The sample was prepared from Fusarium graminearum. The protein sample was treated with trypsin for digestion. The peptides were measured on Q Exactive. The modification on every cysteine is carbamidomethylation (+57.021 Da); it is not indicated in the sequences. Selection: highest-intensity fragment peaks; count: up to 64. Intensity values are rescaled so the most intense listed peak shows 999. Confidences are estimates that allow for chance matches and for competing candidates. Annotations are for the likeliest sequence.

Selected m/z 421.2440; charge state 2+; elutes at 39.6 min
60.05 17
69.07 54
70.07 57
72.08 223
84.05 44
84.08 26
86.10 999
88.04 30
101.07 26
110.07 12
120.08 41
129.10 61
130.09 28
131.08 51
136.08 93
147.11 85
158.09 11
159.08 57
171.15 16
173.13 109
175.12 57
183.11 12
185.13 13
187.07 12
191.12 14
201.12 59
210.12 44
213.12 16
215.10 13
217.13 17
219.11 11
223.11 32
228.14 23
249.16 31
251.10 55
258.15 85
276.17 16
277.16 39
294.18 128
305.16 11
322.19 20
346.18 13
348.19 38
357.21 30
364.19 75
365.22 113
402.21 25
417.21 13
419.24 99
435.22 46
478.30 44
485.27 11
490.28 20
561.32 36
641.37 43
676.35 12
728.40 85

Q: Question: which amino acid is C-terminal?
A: Lysine, symbol K.

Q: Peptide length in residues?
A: 7 residues in total.

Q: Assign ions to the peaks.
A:
- imm(S), 60.05
- imm(K-NH3), 84.08
- imm(L/I), 86.10
- imm(F), 120.08
- y_1-H2O, 129.10
- y_1-NH3, 130.09
- imm(Y), 136.08
- y_1, 147.11
- a_2, 173.13
- b_2-H2O, 183.11
- int IA, 185.13
- int AF-CO, 191.12
- b_2, 201.12
- int AF, 219.11
- int SY-CO, 223.11
- int SY, 251.10
- y_2-H2O, 276.17
- y_2-NH3, 277.16
- y_2, 294.18
- b_3-H2O, 346.18
- y_3-NH3, 348.19
- b_3, 364.19
- y_3, 365.22
- int SYIA, 435.22
- y_4, 478.30
- y_5, 641.37
- y_6, 728.40

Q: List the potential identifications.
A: ISYIAFK [99%]
Likely interfering peptide: SAVVQVDAAPFR (3+), giving b_2 159.08, y_1 175.12, b_3 258.15, y_2 322.19, b_4 357.21, y_3 419.24, b_5 485.27, y_4 490.28, y_5 561.32, y_6 676.35